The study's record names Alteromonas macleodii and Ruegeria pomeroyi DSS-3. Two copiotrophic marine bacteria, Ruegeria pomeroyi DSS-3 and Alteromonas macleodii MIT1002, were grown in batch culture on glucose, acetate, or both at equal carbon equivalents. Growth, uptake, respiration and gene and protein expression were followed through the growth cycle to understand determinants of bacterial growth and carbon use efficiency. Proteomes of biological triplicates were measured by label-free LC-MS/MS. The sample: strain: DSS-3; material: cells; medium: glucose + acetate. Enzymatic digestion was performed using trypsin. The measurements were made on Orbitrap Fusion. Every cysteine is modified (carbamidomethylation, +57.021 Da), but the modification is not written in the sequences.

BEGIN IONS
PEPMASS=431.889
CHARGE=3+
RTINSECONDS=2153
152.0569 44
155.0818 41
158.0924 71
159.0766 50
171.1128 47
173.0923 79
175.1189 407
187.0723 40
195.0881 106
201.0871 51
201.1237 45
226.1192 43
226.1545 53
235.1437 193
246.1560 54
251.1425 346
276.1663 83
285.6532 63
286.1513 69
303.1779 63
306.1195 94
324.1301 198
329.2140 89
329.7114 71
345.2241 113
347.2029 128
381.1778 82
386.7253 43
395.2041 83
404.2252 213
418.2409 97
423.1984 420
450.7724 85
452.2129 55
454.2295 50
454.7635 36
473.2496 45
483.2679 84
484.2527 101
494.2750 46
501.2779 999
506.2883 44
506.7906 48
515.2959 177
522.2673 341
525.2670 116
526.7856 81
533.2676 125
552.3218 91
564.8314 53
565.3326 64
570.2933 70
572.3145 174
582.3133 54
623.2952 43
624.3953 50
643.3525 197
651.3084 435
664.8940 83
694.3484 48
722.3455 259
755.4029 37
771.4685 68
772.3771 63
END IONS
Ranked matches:
1) HGEVVEAAPTQR	confident, 99%
Modifications: none
Matched intensity: 65%
Bond coverage: 10 of 11
Source protein: Peptide/opine/nickel uptake family ABC transporter, ATP-binding protein (SPO0098, Q5LWP9)
Protein positions: 224-235
Taxon: Ruegeria pomeroyi
Precursor neutral mass: 1292.645 Da
Residues the ladder does not order: H1-G2
Explained peaks: 158.0924 is y_1-NH3, 159.0766 is int. GE-CO, 173.0923 is int. EA-CO, 175.1189 is y_1, 187.0723 is int. GE, 195.0881 is b_2, 201.0871 is int. EA, 251.1425 is y_4++, 286.1513 is y_2-NH3, 303.1779 is y_2, 306.1195 is b_3-H2O, 324.1301 is b_3, 395.2041 is a_4, 404.2252 is y_3, 423.1984 is b_4, 483.2679 is y_4-H2O, 484.2527 is y_4-NH3, 494.2750 is a_5, 501.2779 is y_4, 522.2673 is b_5, 570.2933 is y_11-NH3++, 572.3145 is y_5, 643.3525 is y_6, 651.3084 is b_6, 694.3484 is a_7, 722.3455 is b_7